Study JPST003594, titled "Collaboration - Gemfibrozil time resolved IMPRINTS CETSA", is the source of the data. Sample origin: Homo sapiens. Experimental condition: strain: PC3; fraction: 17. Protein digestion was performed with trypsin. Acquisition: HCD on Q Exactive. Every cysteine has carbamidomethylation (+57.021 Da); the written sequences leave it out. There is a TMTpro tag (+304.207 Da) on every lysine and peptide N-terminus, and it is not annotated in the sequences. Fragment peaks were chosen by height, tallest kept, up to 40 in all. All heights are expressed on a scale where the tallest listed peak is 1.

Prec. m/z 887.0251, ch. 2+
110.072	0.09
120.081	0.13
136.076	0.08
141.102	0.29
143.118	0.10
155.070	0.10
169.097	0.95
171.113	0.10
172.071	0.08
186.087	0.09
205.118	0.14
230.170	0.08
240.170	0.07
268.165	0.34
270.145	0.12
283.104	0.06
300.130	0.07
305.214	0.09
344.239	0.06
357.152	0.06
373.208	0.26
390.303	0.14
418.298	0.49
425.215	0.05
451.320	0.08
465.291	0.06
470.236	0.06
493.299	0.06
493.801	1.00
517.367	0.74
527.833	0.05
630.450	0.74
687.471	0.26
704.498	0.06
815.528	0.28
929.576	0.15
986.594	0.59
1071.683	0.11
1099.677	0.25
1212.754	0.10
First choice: LVIGQNGILSTPAVS
Probability: 99%
Modifications: only the fixed ones
Calculated mass: 1772.0368 Da
Intensity explained: 76%
Backbone bonds with an ion: 11 of 14
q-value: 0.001
Source protein: Phosphoglucomutase-1 (PGM1, P36871)
Location: 86-100
Species: Homo sapiens
Precursor neutral mass: 1772.036 Da
Ions assigned:
141.102: int PA-CO
143.118: int IG-CO
169.097: int PA
171.113: int IG
172.071: int NG
186.087: int GQ
205.118: y2
268.165: int PAV
270.145: int TPA
300.130: int GQN
305.214: cleaved tag
357.152: int GQNG
373.208: y4
390.303: a1
418.298: b1
517.367: b2
630.450: b3
687.471: b4
815.528: b5
929.576: b6
986.594: b7
1071.683: a8
1099.677: b8
1212.754: b9